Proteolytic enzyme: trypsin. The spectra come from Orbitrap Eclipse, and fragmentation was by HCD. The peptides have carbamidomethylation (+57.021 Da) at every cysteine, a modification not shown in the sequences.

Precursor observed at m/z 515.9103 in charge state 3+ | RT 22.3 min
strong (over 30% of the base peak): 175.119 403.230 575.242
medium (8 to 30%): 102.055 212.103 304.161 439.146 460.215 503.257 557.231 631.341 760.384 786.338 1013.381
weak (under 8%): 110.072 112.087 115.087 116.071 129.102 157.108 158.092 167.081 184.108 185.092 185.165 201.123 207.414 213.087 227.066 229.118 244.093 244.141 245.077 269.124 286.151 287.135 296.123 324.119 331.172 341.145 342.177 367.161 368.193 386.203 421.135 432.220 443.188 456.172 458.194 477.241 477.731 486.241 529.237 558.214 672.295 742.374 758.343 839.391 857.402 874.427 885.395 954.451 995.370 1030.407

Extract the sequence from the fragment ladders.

A precursor at m/z 515.9103 with charge 3+ means a neutral mass of 1544.709 Da.

From the C-terminus, the y series, with water plus one proton (19.018) as its origin:
y1 175.119: +156.101 = R
y2 304.161: +129.042 = E
y3 403.230: +99.069 = V
y5 631.341: +228.111 = maybe D + L/I, or E + V, or M + P; order not shown
y6 760.384: +129.043 = E
y7 874.427: +114.043 = N
The gap from the last y ion to the whole peptide (MH+) is 671.29, which corresponds to an unresolved gap

b ions read from the N-terminal end; the starting point is a proton (1.007):
b2 244.141: +243.134 = maybe D + K, or R + S; order not shown
b3 331.172: +87.031 = S
b4 460.215: +129.043 = E
b5 575.242: +115.027 = D
b6 672.295: +97.053 = P
b7 786.338: +114.043 = N
b9 1030.407: +244.069 = maybe D + E, or M(+15.99) + P; order not shown

Given the precursor mass, the b ion at 1030.407 and the y ion at 631.341 break bonds that are 115.02 apart: D
Given the precursor mass, the b ion at 1030.407 and the y ion at 403.230 break bonds that are 113.09 apart: L/I

That gives [243.134]SEDPNEDLVER; these steps do not settle the rest. Any L could be I.

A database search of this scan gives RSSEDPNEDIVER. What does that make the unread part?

RS weighs 243.133, for the gap of 243.134.
The peptide's calculated mass is 1544.707 Da.

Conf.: 99%
Peak identities: {"175.119": "y(1) +R", "304.161": "y(2) +E", "403.230": "y(3) +V", "631.341": "y(5) +DI", "760.384": "y(6) +E", "874.427": "y(7) +N", "486.241": "y(8)(2+) +P", "244.141": "b(2) +RS", "331.172": "b(3) +S", "460.215": "b(4) +E", "575.242": "b(5) +D", "672.295": "b(6) +P", "786.338": "b(7) +N", "458.194": "b(8)(2+) +E", "1030.407": "b(9) +D", "157.108": "y(1)-18", "158.092": "y(1)-17", "286.151": "y(2)-18", "287.135": "y(2)-17", "386.203": "y(3)-17", "742.374": "y(6)-18", "857.402": "y(7)-17", "954.451": "y(8)-17", "477.241": "y(8)-18(2+)", "477.731": "y(8)-17(2+)", "443.188": "b(4)-17", "557.231": "b(5)-18", "558.214": "b(5)-17", "1013.381": "b(9)-17", "432.220": "a(4)", "758.343": "a(7)", "184.108": "int. PN-28", "185.092": "int. DP-28", "201.123": "int. DI-28", "212.103": "int. PN", "213.087": "int. DP", "227.066": "int. ED-18", "229.118": "int. DI", "244.093": "int. NE", "245.077": "int. ED", "341.145": "int. PNE", "456.172": "int. EDPN", "102.055": "immonium E", "112.087": "immonium R-17"}